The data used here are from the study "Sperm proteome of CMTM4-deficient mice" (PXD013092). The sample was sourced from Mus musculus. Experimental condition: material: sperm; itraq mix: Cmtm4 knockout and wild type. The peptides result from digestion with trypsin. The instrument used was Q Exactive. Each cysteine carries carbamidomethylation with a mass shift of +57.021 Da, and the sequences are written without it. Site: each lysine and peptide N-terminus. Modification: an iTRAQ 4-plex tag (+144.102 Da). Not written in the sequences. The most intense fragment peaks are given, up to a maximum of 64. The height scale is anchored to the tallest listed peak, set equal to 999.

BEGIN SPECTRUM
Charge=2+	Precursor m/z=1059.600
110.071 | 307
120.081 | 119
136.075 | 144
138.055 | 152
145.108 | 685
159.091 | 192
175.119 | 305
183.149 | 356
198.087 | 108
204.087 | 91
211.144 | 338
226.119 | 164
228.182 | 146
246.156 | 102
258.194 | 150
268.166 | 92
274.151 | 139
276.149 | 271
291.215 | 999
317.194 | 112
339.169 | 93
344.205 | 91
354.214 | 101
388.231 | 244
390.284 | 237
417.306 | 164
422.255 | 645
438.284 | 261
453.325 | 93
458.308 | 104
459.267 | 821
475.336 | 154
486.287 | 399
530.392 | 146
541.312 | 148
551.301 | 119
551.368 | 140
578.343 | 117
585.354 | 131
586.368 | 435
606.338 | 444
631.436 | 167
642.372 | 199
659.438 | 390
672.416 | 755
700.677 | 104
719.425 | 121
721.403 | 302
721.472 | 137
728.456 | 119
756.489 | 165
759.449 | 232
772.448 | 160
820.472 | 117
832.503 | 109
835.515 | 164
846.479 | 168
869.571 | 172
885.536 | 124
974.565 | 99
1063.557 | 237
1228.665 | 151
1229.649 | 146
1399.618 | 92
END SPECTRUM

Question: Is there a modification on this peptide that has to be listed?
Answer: Negative.

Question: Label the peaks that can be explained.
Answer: 291.215: y1; 438.284: y2; 551.368: y3; 721.472: y5; 835.515: y6; 317.194: b2; 388.231: b3; 459.267: b4; 606.338: b5; 719.425: b6; 832.503: b7; 885.536: b8-H2O; 578.343: a5; 110.071: immonium H; 120.081: immonium F; 145.108: cleaved tag

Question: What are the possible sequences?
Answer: ATAAFILANEHNVALFK
Match probability: 98%
Probable second peptide in the scan: KLEPIWNEVGLEMK/2 at m/z 1059.60, with 422.255: y2; 530.392: b2; 551.301: y3; 721.403: y5; 756.489: b4; 820.472: y6; 869.571: b5; 1063.557: y8